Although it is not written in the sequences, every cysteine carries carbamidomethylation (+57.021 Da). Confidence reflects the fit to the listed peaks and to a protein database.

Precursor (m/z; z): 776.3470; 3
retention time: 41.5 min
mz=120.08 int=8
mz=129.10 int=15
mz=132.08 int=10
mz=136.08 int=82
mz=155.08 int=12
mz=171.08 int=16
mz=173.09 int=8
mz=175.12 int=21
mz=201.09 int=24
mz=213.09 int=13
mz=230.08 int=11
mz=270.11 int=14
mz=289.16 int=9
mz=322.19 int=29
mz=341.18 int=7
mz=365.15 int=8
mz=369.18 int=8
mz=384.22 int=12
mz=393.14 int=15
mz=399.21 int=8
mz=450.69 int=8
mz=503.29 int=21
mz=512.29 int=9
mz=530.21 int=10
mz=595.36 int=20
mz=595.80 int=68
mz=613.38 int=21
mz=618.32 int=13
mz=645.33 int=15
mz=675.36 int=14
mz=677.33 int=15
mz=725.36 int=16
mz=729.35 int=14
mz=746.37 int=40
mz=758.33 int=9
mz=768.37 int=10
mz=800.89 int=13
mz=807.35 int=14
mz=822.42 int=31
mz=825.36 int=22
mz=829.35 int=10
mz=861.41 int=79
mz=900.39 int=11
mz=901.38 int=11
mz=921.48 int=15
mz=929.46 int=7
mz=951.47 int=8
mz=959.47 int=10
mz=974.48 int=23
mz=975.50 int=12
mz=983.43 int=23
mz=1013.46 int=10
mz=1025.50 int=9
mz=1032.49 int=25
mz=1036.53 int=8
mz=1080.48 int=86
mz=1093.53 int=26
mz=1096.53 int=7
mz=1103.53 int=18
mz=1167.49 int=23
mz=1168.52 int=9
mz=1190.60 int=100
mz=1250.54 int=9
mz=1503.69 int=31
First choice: TGAGDQGGGQALM[Oxidation]SPGSCLEDFR
Match confidence: 0.85
Alternatives: another sequence or form [0.15]
Mods: oxidation on M13
Chemical formula: C93H147N29O37S2
Precursor mass error: +10.2 ppm
Explained intensity: 15%
Bond coverage: 7 of 22
Protein's organism: Homo sapiens
Observed mass: 2326.019 Da
Cleavage: one end was not made by the enzyme
Peak identities: immonium F 120.08; y(1) 175.12; y(2) 322.19; b(10) 829.35; b(11) 900.39; y(8) 983.43; b(12) 1013.46; y(9) 1080.48

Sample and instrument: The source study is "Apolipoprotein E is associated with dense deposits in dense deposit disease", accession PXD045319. Origin (species): Homo sapiens. Experimental condition: material: laser-microdissected glomeruli (FFPE kidney biopsy). enzyme=trypsin.